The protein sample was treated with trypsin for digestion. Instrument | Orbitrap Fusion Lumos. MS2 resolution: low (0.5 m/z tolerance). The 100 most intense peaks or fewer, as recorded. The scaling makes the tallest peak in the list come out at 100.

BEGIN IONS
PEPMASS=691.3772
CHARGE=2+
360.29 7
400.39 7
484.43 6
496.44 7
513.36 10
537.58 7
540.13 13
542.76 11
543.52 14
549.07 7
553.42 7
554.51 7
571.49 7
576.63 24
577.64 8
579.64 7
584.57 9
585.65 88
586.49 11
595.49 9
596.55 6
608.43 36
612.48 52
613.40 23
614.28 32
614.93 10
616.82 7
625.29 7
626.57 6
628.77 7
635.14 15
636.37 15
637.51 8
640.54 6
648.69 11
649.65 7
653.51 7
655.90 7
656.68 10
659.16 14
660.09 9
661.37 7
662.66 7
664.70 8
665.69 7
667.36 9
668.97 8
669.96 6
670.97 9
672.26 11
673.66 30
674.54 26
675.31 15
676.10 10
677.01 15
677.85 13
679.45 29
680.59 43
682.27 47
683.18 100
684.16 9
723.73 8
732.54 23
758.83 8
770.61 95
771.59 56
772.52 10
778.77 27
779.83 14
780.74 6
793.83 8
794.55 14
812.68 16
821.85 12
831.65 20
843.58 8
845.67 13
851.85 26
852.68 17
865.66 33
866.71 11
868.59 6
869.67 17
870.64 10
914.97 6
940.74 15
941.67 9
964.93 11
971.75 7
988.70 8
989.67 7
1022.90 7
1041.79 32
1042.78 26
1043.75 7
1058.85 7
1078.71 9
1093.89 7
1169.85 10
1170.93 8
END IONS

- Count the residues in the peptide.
  13 residues long.

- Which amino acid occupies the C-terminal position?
  The residue is arginine (R).

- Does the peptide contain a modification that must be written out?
  Modifications to report: none.

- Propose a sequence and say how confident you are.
  1) IVQGDVPEALANR (prob. 98%)

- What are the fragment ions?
  360.29 = y3, 496.44 = b5-NH3, 513.36 = b5, 585.65 = y11 2+, 595.49 = b6-NH3, 612.48 = b6, 613.40 = b6 M+1, 635.14 = y12 2+, 673.66 = y6, 682.27 = prec-H2O 2+, 770.61 = y7, 771.59 = y7 M+1, 869.67 = y8, 870.64 = y8 M+1, 1041.79 = y10, 1042.78 = y10 M+1, 1093.89 = b11, 1169.85 = y11, 1170.93 = y11 M+1

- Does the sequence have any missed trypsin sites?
  No site was missed.

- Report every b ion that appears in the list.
  b5, b6 and b11.

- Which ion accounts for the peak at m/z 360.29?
  m/z 360.29 represents y3, namely the last 3 residues (ANR), charge 1+.